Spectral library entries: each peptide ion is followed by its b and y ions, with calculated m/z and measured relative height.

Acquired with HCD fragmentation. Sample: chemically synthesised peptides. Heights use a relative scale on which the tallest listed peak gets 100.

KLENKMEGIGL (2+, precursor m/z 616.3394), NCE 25
189.123	33	y2
242.186	17	b2
522.281	100	b9^2+
550.792	33	b10^2+
873.450	17	b7
990.492	33	y9
1043.555	17	b9
1103.577	33	y10

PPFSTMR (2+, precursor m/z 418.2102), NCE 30
175.119	9	y1
195.113	2	b2
306.159	2	y2
342.181	1	b3
369.684	59	y6^2+
407.207	4	y3
494.239	37	y4
641.308	52	y5
738.360	100	y6

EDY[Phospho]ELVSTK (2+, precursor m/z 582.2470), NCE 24
147.113	10	y1
245.077	3	b2
248.160	10	y2
335.193	100	y3
434.261	28	y4
488.106	2	b3
517.726	4	y8^2+
547.345	16	y5
617.149	2	b4
676.388	7	y6
730.233	3	b5
829.302	2	b6
919.417	10	y7
1034.444	3	y8

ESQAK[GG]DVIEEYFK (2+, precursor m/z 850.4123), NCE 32
147.113	21	y1
217.082	3	b2
294.181	46	y2
345.140	14	b3
416.178	9	b4
457.245	48	y3
586.287	43	y4
622.294	2	b10^2+
642.827	7	y9^2+
658.315	6	b5
678.346	9	y10^2+
715.330	59	y5
742.375	2	y11^2+
773.342	5	b6
785.891	4	y12^2+
828.414	57	y6
872.411	8	b7
927.482	34	y7
985.495	4	b8
1042.509	100	y8
1114.537	2	b9
1243.580	2	b10
1284.647	39	y9
1355.684	37	y10
1406.643	2	b11

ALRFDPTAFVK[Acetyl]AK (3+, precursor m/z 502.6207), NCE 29
147.113	12	y1
218.150	13	y2
244.166	8	y4^2+
302.166	5	b5^2+
317.700	14	y5^2+
350.692	15	b6^2+
388.255	66	y3
401.216	21	b7^2+
436.735	9	b8^2+
452.269	5	y8^2+
487.324	75	y4
603.325	98	b5
634.392	100	y5
700.378	18	b6
705.429	75	y6
801.425	26	b7
806.477	12	y7
872.462	40	b8

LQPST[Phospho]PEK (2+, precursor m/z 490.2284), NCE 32
147.113	8	y1
242.150	39	b2
369.657	12	y6^2+
373.208	35	y3
641.254	2	y5
738.307	100	y6

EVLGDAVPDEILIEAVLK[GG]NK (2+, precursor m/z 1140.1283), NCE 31
229.118	11	b2
261.156	5	y2
342.202	4	b3
399.224	8	b4
503.294	11	y3
514.251	9	b5
585.288	49	b6
616.378	18	y4
684.356	26	b7
715.446	9	y5
786.483	10	y6
798.454	9	y13^2+
847.988	3	y14^2+
915.526	17	y7
1028.610	12	y8
1141.694	14	y9
1254.778	5	y10
1383.821	4	y11
1595.900	100	y13
1694.969	6	y14
1766.006	2	y15

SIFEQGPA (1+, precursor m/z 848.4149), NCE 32
187.108	100	y2
201.123	78	b2
244.129	41	y3
348.192	53	b3
372.188	29	y4
477.234	29	b4
648.299	5	y6
662.314	14	b6

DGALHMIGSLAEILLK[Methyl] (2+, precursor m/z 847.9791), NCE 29
161.128	6	y1
244.093	18	b3
274.213	8	y2
357.177	2	b4
387.297	9	y3
494.236	56	b5
500.381	11	y4
533.771	2	b11^2+
598.292	10	b12^2+
625.276	65	b6
629.423	2	y5
654.834	2	b13^2+
669.894	97	y12^2+
700.460	9	y6
711.376	2	b14^2+
726.436	16	y13^2+
738.360	49	b7
761.955	5	y14^2+
790.466	41	y15^2+
795.382	7	b8
813.544	6	y7
882.414	2	b9
900.576	15	y8
957.598	100	y9
995.498	3	b10
1066.535	3	b11
1070.682	94	y10
1195.578	12	b12
1201.722	83	y11
1308.662	8	b13
1338.781	28	y12
1421.746	6	b14
1534.830	5	b15

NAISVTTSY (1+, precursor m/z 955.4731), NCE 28
182.081	3	y1
186.087	39	b2
269.113	17	y2
299.171	100	b3
370.161	19	y3
386.203	43	b4
471.209	15	y4
485.272	14	b5
570.277	11	y5
586.320	23	b6
657.309	9	y6
687.367	5	b7
770.393	4	y7
774.399	4	b8

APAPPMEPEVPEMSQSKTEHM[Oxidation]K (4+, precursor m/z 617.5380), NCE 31
147.113	6	y1
169.097	5	b2
240.134	5	b3
294.148	5	y2
337.187	4	b4
431.207	2	y3
434.240	6	b5
483.555	58	y12^3+
516.578	2	y13^3+
560.250	2	y4
565.280	12	b6
591.943	16	y15^3+
611.781	13	y10^2+
661.297	6	y5
676.303	11	y11^2+
694.323	30	b7
724.829	100	y12^2+
725.335	73	b20^3+
743.339	2	y19^3+
774.363	12	y13^2+
789.392	2	y6
791.376	2	b8
838.885	2	y14^2+
876.424	3	y7
887.411	10	y15^2+
920.418	43	b9
1019.487	12	b10
1091.515	2	y9
1222.555	2	y10
1448.651	1	y12